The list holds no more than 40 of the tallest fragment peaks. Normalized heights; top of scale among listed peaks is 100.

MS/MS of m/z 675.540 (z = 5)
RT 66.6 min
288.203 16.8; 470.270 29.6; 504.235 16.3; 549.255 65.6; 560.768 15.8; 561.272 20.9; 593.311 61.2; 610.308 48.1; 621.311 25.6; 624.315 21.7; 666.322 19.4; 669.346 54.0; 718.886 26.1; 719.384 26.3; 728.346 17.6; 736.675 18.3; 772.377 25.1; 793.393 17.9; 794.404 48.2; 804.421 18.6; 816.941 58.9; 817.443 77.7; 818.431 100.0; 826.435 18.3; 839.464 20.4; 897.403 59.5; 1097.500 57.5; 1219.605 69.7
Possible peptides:
#1 M(+15.99)DLEKPNYIVPDYM(+15.99)PVVYDKLPQPPSHR, 90%
Mods: oxidation on M1 and oxidation on M14
Chemical formula: C153H233N37O45S2
Intensity explained: 54%
From protein: Cytoplasmic dynein 1 heavy chain 1 (DYNC1H1, Q14204)
Precursor neutral mass: 3372.664 Da
Residues whose order the peaks leave open: M1-Y8, P11-M14, P15-V16, Y18-L21, P22-Q23, P24-R28
Fragment ions: {"b8^2": 504.235, "b9^2": 560.768, "b9^2 isotope": 561.272, "y5": 593.311, "b10^2": 610.308, "y11^2": 669.346, "y12^2": 718.886, "y12^2 isotope": 719.384, "y14^2": 816.941, "y14^2 isotope": 817.443, "y7": 818.431, "b10": 1219.605}

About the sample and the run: The study's record names Homo sapiens and Mus musculus. Sample conditions: material: fetal cortex; time: third trimester; extract: postsynaptic density fraction. Proteins were cut into peptides with trypsin. The instrument was Q Exactive, and the fragmentation method was HCD.